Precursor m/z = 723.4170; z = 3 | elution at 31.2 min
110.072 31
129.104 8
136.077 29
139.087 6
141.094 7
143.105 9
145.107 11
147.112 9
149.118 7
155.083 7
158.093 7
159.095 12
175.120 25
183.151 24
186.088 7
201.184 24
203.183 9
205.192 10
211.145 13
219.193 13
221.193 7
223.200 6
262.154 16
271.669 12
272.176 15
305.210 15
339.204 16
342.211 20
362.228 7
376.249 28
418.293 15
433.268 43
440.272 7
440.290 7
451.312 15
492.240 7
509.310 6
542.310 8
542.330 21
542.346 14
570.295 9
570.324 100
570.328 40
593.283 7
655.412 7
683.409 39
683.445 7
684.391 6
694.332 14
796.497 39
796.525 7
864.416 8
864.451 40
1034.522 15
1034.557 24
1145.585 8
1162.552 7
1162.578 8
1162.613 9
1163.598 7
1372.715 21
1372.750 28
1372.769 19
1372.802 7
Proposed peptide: [iTRAQ8plex]-AGHIIPLQGLGLTTTESR
Match confidence: 99%
Error: +1.1 ppm; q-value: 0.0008; From protein: Lysosomal alpha-glucosidase (GAA, A0ABI7Z3L8); Species: Felis catus; Observed mass: 2167.229 Da; Stretches of unproven order: P6-L7, G9-L10, G11-L12, T15-E16
Peak assignments: 110.072 imm(H), 158.093 y1-NH3, 175.120 y1, 183.151 int IP-CO, 186.088 int QG, 211.145 int IP, 262.154 y2, 305.210 intact tag, 339.204 int PLQ, 342.211 b4^2, 376.249 b1, 433.268 b2, 492.240 y4, 509.310 int PLQGL, 542.330 a3, 570.328 b3, 593.283 y5, 683.409 b4, 694.332 y6, 796.497 b5, 864.451 y8, 1034.557 y10, 1145.585 y11-NH3, 1162.613 y11, 1372.750 y13

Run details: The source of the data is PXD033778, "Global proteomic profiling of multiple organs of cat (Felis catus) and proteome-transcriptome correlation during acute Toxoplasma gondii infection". The sample derives from Felis catus. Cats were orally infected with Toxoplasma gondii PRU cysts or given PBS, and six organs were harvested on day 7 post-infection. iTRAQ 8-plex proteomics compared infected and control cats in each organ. Enzymatic digestion was performed using trypsin. Analysis was carried out on TripleTOF 5600.